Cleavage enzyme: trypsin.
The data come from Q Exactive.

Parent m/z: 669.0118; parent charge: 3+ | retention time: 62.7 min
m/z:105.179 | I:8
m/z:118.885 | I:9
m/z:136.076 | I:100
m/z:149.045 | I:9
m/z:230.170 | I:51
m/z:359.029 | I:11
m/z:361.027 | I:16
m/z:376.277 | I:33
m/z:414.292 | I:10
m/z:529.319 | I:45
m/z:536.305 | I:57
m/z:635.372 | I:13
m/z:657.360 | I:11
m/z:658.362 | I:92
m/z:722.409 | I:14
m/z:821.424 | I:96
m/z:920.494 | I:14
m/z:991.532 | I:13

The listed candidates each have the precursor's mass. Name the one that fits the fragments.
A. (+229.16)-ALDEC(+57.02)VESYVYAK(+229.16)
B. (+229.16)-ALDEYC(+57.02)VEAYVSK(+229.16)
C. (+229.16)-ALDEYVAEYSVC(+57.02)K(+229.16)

Candidate C, (+229.16)-ALDEYVAEYSVC(+57.02)K(+229.16). b and y ions matched: 4 for A, 5 for B and 10 for C.

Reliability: very strong
Annotated peaks: imm(Y) 136.076, whole tag 230.170, y1 376.277, b2 414.292, b3 529.319, y2 536.305, y3 635.372, b4 658.362, y4 722.409, b5 821.424, b6 920.494, b7 991.532